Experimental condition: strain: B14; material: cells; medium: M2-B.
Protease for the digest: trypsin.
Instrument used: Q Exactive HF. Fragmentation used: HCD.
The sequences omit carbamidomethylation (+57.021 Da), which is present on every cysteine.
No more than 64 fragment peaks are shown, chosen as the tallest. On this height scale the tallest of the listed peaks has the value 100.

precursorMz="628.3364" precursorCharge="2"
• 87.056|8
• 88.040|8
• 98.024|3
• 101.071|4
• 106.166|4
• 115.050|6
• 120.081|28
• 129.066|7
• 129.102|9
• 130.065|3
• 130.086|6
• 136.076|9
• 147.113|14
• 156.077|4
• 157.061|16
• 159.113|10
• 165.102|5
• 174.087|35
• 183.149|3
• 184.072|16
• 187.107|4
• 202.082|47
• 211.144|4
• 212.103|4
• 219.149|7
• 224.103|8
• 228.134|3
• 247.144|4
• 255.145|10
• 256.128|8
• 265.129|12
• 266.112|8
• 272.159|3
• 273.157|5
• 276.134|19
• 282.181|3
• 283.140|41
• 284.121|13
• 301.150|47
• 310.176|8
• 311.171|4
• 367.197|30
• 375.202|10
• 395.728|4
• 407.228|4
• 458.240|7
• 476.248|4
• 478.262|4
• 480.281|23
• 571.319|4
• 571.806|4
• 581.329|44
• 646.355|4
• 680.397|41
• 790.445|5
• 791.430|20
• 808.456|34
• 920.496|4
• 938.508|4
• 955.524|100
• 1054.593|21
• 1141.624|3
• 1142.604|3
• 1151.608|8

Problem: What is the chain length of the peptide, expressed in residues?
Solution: 11 residues in total.

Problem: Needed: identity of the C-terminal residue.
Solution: It is lysine (K).

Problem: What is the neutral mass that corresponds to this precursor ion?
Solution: First m/z − 1.00728, then × 2: 1254.658 Da.

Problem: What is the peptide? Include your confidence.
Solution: NSVFQVTLGYK
Match confidence: 99%

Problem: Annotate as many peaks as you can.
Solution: 147.11 y1, 310.18 y2, 367.20 y3, 480.28 y4, 581.33 y5, 680.40 y6, 808.46 y7, 955.52 y8, 478.26 y8++, 1054.59 y9, 1141.62 y10, 571.32 y10++, 202.08 b2, 301.15 b3, 129.10 y1-H2O, 130.09 y1-NH3, 790.45 y7-H2O, 791.43 y7-NH3, 395.73 y7-H2O++, 184.07 b2-H2O, 283.14 b3-H2O, 284.12 b3-NH3, 87.06 a1, 174.09 a2, 273.16 a3, 159.11 internal SV-CO, 187.11 internal SV, 219.15 internal VF-CO, 228.13 internal QV, 247.14 internal VF, 272.16 internal TLG, 276.13 internal FQ, 375.20 internal VFQ, 476.25 internal FQVT, 101.07 immonium Q, 120.08 immonium F, 136.08 immonium Y

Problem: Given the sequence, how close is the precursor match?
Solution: The mass error is -2.1 ppm, as the calculated m/z is 628.3377.

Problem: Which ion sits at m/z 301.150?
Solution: Assignment for m/z 301.150: b3, i.e. the first 3 residues (NSV), charge 1+.